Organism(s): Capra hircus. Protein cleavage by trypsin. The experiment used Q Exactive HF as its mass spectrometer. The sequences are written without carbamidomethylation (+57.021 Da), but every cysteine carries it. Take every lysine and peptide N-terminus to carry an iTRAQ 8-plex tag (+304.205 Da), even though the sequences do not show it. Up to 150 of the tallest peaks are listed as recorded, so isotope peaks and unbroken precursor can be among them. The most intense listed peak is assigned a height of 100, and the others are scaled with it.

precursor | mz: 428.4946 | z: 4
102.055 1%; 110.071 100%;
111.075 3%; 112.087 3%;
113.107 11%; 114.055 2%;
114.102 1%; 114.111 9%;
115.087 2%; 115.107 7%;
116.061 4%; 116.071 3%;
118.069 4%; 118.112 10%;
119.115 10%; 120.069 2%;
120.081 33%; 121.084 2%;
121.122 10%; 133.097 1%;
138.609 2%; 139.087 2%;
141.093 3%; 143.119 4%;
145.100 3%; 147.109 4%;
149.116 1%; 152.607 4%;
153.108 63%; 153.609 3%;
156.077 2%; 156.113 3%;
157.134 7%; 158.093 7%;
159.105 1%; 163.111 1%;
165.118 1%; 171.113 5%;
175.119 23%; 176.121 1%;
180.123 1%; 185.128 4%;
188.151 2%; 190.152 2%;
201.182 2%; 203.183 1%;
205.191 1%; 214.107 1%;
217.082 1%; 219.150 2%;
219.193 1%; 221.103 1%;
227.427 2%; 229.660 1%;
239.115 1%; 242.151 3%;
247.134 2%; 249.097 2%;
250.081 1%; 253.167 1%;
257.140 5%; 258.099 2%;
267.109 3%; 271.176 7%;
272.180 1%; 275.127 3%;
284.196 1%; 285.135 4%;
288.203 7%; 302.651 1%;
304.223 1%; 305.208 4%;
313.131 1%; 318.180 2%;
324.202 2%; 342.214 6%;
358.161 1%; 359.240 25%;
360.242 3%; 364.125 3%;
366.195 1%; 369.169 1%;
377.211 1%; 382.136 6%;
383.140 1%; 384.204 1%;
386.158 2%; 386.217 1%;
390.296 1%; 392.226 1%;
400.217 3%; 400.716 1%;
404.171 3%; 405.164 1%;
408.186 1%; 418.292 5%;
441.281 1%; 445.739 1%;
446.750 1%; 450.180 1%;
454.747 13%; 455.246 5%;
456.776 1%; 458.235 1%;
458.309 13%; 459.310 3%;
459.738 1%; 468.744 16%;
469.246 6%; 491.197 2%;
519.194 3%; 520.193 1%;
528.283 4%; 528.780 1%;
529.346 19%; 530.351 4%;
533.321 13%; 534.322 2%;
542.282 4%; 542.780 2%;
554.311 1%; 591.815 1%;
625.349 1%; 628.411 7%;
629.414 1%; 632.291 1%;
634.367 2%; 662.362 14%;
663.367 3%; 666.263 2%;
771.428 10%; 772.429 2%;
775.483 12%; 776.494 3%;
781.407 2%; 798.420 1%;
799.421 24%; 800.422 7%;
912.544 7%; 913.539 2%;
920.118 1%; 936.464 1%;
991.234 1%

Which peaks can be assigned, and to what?
175.119 → y1
288.203 → y2
359.240 → y3
180.123 → y3^2
458.309 → y4
229.660 → y4^2
529.346 → y5
628.411 → y6
775.483 → y7
912.544 → y8
456.776 → y8^2
418.292 → b1
533.321 → b2
662.362 → b3
799.421 → b4
400.217 → b4^2
468.744 → b5^2
542.282 → b6^2
591.815 → b7^2
158.093 → y1-17
271.176 → y2-17
342.214 → y3-17
441.281 → y4-17
781.407 → b4-18
459.738 → b5-18^2
390.296 → a1
634.367 → a3
771.428 → a4
143.119 → internal-VA-28
157.134 → internal-AL-28
171.113 → internal-VA
185.128 → internal-AL
239.115 → internal-EH-28
242.151 → internal-AVA
249.097 → internal-EH-18
257.140 → internal-HF-28
267.109 → internal-EH
275.127 → internal-HH
284.196 → internal-VAL
285.135 → internal-HF
318.180 → internal-FVA
364.125 → internal-DEH-18
382.136 → internal-DEH
384.204 → internal-HFV
386.158 → internal-EHH-18
404.171 → internal-EHH
519.194 → internal-DEHH
102.055 → immonium E
110.071 → immonium H
112.087 → immonium R-17
113.107 → reporter ion
114.102 → reporter ion
114.111 → reporter ion
115.107 → reporter ion
118.112 → reporter ion
119.115 → reporter ion
121.122 → reporter ion
111.075 → immonium H isotope
176.121 → y1 isotope
272.180 → y2-17 isotope
360.242 → y3 isotope
383.140 → internal-DEH isotope
400.716 → b4^2 isotope
459.310 → y4 isotope
469.246 → b5^2 isotope
520.193 → internal-DEHH isotope
530.351 → y5 isotope
534.322 → b2 isotope
542.780 → b6^2 isotope
629.414 → y6 isotope
663.367 → b3 isotope
772.429 → a4 isotope
800.422 → b4 isotope

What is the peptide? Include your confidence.
IDEHHFVAVALR
Confidence: high

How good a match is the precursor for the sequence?
The calculated m/z equals 428.4953; accordingly, the error equals -1.6 ppm.